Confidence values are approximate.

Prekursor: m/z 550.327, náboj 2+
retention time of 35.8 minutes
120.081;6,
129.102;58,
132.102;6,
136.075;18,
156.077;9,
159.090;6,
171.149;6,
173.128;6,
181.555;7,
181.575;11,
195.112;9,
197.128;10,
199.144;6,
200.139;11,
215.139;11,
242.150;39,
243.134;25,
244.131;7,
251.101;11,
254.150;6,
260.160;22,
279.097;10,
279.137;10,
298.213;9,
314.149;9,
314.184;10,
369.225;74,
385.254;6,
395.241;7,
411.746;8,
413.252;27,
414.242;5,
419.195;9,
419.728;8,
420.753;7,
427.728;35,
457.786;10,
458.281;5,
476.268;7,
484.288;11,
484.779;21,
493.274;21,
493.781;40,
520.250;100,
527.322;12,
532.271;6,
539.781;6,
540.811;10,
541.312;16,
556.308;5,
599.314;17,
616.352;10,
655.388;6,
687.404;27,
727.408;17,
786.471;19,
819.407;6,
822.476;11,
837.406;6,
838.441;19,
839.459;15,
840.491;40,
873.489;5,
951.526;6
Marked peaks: {"132.102": "y1 +L", "260.160": "y2 +Q", "687.404": "y6", "786.471": "y7 +V", "457.786": "y8^2 +K", "314.184": "b4", "413.252": "b5 +V", "484.288": "b6 +A", "599.314": "b7 +D", "727.408": "b8 +K", "840.491": "b9 +I", "420.753": "b9^2", "484.779": "b10^2 +Q", "242.150": "y2-H2O", "243.134": "y2-NH3", "395.241": "b5-H2O", "822.476": "b9-H2O", "411.746": "b9-H2O^2", "951.526": "b10-NH3", "476.268": "b10-NH3^2", "385.254": "a5"}
Leading candidate: GGAKVADKIQL, 99%
PTMs: none
Molecular formula: C48H86N14O15
Bond coverage: 8 of 10
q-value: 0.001
Precursor neutral mass: 1098.639 Da
Order taken from the database: G1-A3

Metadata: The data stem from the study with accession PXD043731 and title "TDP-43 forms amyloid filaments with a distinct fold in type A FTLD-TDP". Sample organism: Homo sapiens. Proteins were digested with chymotrypsin. Precursors were fragmented using HCD; instrument: Orbitrap Eclipse.